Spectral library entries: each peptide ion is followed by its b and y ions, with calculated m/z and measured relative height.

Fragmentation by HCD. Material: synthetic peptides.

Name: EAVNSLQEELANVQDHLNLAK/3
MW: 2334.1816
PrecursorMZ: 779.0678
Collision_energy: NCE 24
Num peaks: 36
147.113 6 y1
201.087 45 b2
218.150 5 y2
300.155 15 b3
331.234 3 y3
414.198 7 b4
445.277 3 y4
469.756 3 y8++
501.230 7 b5
519.291 3 y9++
558.361 3 y5
576.312 10 y10++
611.831 15 y11++
614.314 3 b6
668.373 15 y12++
695.420 5 y6
732.894 20 y13++
742.373 3 b7
797.415 55 y14++
810.447 6 y7
861.444 97 y15++
871.416 2 b8
917.987 61 y16++
938.505 11 y8
961.503 68 y17++
1002.985 1 b18++
1018.524 100 y18++
1037.574 4 y9
1059.527 7 b19++
1068.058 29 y19++
1103.577 2 y20++
1151.617 10 y10
1222.654 6 y11
1335.738 3 y12
1464.781 2 y13
1593.823 2 y14

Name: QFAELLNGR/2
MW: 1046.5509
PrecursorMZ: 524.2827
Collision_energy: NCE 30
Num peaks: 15
175.119 8 y1
232.140 75 y2
276.134 29 b2
286.679 2 y5++
346.183 32 y3
347.171 100 b3
459.267 62 y4
460.253 97 y8++
476.214 5 b4
572.352 54 y5
589.298 3 b5
701.394 33 y6
702.382 57 b6
772.431 67 y7
919.500 10 y8

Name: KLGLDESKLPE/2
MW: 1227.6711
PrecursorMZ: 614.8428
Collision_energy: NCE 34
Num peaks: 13
148.060 2 y1
242.186 3 b2
245.113 100 y2
358.197 5 y3
412.292 2 b4
492.790 2 b9++
527.319 5 b5
541.316 2 b10++
656.361 2 b6
743.393 12 b7
871.488 8 b8
984.572 13 b9
987.499 1 y9